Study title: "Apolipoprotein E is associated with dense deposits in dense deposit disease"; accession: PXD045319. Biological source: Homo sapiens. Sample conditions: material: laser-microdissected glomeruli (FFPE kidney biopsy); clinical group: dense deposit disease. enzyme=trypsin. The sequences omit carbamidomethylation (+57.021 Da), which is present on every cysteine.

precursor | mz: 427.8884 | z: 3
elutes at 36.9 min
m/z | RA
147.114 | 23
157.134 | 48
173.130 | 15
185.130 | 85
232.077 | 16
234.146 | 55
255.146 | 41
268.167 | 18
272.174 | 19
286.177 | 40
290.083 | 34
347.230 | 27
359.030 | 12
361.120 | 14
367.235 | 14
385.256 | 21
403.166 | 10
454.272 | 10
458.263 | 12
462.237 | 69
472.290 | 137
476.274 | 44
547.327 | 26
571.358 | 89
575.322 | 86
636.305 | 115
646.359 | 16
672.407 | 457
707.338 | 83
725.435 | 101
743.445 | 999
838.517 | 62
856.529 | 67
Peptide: KFEGIACEISK (very high, 99%)
Elemental formula: C56H92N14O18S; Monoisotopic mass: 1280.6435 Da; Error: -0.1 ppm; Bonds covered: 7 of 10; Source protein: Complement component C9 (C9, P02748); Position in protein: 533-543; Protein's organism: Homo sapiens; Neutral mass: 1280.643 Da
Interpreted peaks:
| m/z | ion |
|---|---|
| 147.11 | y1 |
| 234.15 | y2 |
| 347.23 | y3 |
| 476.27 | y4 |
| 636.31 | y5 |
| 707.34 | y6 |
| 462.24 | b4 |
| 575.32 | b5 |
| 646.36 | b6 |
| 458.26 | y4-H2O |
| 547.33 | a5 |